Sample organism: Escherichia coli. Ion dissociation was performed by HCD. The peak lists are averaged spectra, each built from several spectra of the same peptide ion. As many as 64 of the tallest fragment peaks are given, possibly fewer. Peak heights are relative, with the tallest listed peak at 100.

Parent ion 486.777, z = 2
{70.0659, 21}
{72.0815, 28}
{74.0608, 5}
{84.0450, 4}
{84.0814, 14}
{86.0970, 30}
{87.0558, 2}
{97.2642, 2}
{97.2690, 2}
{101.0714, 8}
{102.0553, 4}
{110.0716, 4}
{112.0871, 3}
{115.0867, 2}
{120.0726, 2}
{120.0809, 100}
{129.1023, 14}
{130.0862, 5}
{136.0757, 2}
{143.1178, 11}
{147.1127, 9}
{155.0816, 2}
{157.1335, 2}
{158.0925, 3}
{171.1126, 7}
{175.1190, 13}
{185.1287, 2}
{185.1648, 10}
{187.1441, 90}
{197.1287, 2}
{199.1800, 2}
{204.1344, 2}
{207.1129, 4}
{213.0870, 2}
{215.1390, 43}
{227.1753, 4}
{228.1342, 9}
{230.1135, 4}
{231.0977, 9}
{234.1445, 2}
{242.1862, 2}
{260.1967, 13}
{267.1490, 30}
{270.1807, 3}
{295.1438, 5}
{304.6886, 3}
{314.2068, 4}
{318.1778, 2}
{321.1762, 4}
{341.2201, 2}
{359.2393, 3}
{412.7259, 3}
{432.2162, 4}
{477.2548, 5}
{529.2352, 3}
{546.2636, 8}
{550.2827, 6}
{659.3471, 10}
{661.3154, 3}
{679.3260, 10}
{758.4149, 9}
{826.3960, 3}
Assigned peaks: 147.1127 y1+ +K, 204.1344 y2+ +G, 318.1778 y3+ +N, 432.2162 y4+ +N, 546.2636 y5+ +N, 659.3471 y6+ +L, 758.4149 y7+ +V, 215.1390 b2+ +TL, 314.2068 b3+ +V, 129.1023 y1-H2O+, 130.0862 y1-NH3+, 529.2352 y5-NH3+, 197.1287 b2-H2O+, 74.0608 a1+, 187.1441 a2+, 228.1342 internal-LN, 72.0815 imm V, 84.0814 imm K-NH3, 86.0970 imm L/I, 87.0558 imm N
Suggested sequence: TLVLNNNGK
Confidence in the match: 99%
Other candidates: none
Bonds covered: 7 of 8; Source protein: Inner membrane protein YejM (yejM, P0AD27); Position in protein: 544-552